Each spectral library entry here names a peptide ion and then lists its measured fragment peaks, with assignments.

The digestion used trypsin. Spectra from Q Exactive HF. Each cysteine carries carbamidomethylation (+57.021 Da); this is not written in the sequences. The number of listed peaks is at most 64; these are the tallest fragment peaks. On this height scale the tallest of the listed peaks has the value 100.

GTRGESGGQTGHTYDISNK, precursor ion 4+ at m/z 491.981
159.076 9 b2
178.061 7
182.091 8
186.087 16 int(GQ)
195.088 17 int(GH)
201.122 8 int(IS)
202.082 10 int(SN)
209.092 15
219.115 19
226.118 75
234.120 11
237.125 35
239.112 12 int(HT)
241.130 8
242.117 8 b5-18(2+)
244.129 35 y2-17
261.155 77 y2
276.629 14
280.641 9
285.635 11 b6-18(2+)
291.142 9
296.134 51 int(TGH)
298.148 11 b3-17
305.140 11
313.151 33
314.145 10 b7-18(2+)
315.175 19 b3
323.150 12 b7(2+)
332.203 13
343.172 13 int(RGE)
348.188 99 y3
360.173 15
372.199 13 b4
379.173 12
380.143 13 int(TYD)
415.869 10
416.228 13
461.271 69 y4
473.245 89 a5
480.229 46 y8-18(2+)
489.237 53 y8(2+)
501.242 100 b5
508.220 15
508.740 15 y9-18(2+)
517.748 17 y9(2+)
558.262 19
559.269 33 y5-17
568.272 34 y10(2+)
568.771 46 y10(2+)+i
570.260 31 b6-18
576.298 34 y5
588.271 60 b6
614.781 19
617.299 18 a7
623.792 44 y11-17(2+)
627.280 18 b7-18
645.294 61 b7
674.315 39
675.280 11
702.312 63 b8
739.363 38 y6
786.306 35
840.408 59 y7
1034.479 14 y9
How sure: 0.99

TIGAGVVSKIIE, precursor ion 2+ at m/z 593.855
157.133 2
186.086 1 int(GAG)
187.143 100 a2
215.138 15 b2
216.133 13 int(SK)
257.160 5
261.143 5 y2
272.159 14 b3
285.154 9 int(GAGV)
311.207 2 int(SKI-18)
315.202 7 a4
316.284 1
329.217 2 int(SKI)
343.196 2 b4
356.226 2
370.247 1
382.208 2 b5-18
384.224 8
386.202 2
410.274 2
428.286 7 int(VSKI)
442.299 3 int(SKII)
481.274 2 b6-18
502.325 2 y4
541.369 4
580.344 2 b7-18
584.376 6
589.353 6 y5
599.349 6
655.410 2
688.419 8 y6
694.422 6
712.432 20
714.450 2
748.863 2
813.479 2 b9
825.518 6
844.512 5 y8
908.549 2 b10-18
926.562 5 b10
972.571 8 y10
How sure: 0.99